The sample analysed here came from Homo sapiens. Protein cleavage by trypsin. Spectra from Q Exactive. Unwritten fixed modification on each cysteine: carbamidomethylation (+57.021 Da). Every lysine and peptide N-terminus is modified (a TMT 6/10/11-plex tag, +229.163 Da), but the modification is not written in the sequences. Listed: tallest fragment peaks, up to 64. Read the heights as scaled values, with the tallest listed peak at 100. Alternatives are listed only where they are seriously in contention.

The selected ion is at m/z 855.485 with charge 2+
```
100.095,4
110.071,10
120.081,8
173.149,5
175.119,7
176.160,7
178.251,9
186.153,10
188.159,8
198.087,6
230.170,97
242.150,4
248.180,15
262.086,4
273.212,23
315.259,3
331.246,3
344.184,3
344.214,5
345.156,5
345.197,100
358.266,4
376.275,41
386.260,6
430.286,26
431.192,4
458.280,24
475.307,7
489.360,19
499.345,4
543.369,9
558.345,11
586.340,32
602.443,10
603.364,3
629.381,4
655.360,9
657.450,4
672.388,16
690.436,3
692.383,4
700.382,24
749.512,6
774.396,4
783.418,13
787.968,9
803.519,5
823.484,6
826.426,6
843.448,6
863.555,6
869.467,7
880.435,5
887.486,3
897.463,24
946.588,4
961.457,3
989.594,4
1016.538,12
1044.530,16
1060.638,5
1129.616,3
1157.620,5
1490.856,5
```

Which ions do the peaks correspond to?
120.081  immonium F
230.170  whole tag
242.150  int IQ
262.086  int NM(ox)
345.197  b1
358.266  y1-H2O
376.275  y1
430.286  a2
458.280  b2
489.360  y2
558.345  a3
586.340  b3
602.443  y3
672.388  a4
700.382  b4
749.512  y4
783.418  b5-CH4SO
823.484  p-CH4SO 2+
863.555  y5
897.463  b6-CH4SO
946.588  y6-CH4SO
961.457  b6
1044.530  b7-CH4SO
1060.638  y7-CH4SO
1157.620  b8-CH4SO

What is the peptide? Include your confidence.
DIQNM(ox)NFLLK
Confidence: very strong

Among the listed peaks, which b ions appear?
b1, b2, b3, b4 and b6.

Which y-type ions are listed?
y1, y2, y3, y4 and y5.